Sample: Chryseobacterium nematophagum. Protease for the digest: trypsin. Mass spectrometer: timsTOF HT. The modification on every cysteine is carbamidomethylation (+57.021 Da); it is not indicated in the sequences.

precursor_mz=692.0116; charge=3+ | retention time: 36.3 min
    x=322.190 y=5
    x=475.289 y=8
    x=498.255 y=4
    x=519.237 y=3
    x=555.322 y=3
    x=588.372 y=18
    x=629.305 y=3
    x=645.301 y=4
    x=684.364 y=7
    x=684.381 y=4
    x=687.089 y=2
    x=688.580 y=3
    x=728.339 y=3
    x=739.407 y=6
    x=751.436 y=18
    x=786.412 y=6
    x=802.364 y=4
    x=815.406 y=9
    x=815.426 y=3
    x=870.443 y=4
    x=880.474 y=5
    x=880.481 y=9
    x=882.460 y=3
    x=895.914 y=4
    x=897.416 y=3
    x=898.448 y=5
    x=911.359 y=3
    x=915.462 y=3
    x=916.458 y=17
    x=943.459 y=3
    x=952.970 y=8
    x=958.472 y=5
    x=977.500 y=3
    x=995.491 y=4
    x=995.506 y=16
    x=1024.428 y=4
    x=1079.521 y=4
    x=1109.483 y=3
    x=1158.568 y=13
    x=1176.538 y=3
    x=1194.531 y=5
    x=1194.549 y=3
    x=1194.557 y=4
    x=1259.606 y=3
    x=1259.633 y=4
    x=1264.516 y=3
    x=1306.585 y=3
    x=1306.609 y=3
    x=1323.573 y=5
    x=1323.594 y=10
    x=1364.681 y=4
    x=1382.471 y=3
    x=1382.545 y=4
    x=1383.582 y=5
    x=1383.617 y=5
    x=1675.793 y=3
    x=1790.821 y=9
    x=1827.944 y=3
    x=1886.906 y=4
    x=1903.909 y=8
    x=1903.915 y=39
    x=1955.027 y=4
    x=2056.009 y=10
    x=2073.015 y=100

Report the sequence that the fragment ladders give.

With m/z 692.0116 and charge 3+, the precursor has a neutral mass of 2073.013 Da.

y series | from C-terminus | start H2O + H+ (19.018):
y ion 475.289: +456.271 = an unread stretch
y ion 588.372: +113.083 = L/I
y ion 751.436: +163.064 = Y
y ion 880.474: +129.038 = E
y ion 995.506: +115.032 = D
y ion 1158.568: +163.062 = Y
y ion 1259.606: +101.038 = T
y ion 1675.793: +416.187 = an unread stretch
y ion 1790.821: +115.028 = D
y ion 1903.909: +113.088 = L/I
Subtract the last y ion from the whole peptide (MH+): 170.11 = a gap that could be A + V, or G + L/I

Stepping through the b ions from the N-terminus, beginning from a proton (1.007):
b ion 555.322: +554.315 = an unread stretch
b ion 684.364: +129.042 = E
b ion 815.406: +131.042 = M
b ion 916.458: +101.052 = T
b ion 1079.521: +163.063 = Y
b ion 1194.549: +115.028 = D
b ion 1323.594: +129.045 = E

Given the precursor mass, the b ion at 555.322 and the y ion at 1675.793 break bonds that are 156.09 apart: R

Putting the steps together: (170.11 Da)LDREMTYDEYL(456.271 Da). This is not a full sequence. Any L could be I.

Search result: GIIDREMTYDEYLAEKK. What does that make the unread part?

GI weighs 170.106, for the gap of 170.11.
AEKK weighs 456.270, for the gap of 456.271.
The peptide's calculated mass is 2073.009 Da.

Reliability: firm, 99%
Ions assigned:
m/z 475.289: y4
m/z 588.372: y5
m/z 751.436: y6
m/z 880.474: y7
m/z 995.506: y8
m/z 498.255: y8²⁺
m/z 1158.568: y9
m/z 1259.606: y10
m/z 1675.793: y13
m/z 1790.821: y14
m/z 895.914: y14²⁺
m/z 1903.909: y15
m/z 555.322: b5
m/z 684.364: b6
m/z 815.406: b7
m/z 916.458: b8
m/z 1079.521: b9
m/z 1194.549: b10
m/z 1323.594: b11
m/z 977.500: y8-H2O
m/z 1886.906: y15-NH3
m/z 943.459: y15-H2O²⁺
m/z 898.448: b8-H2O
m/z 1176.538: b10-H2O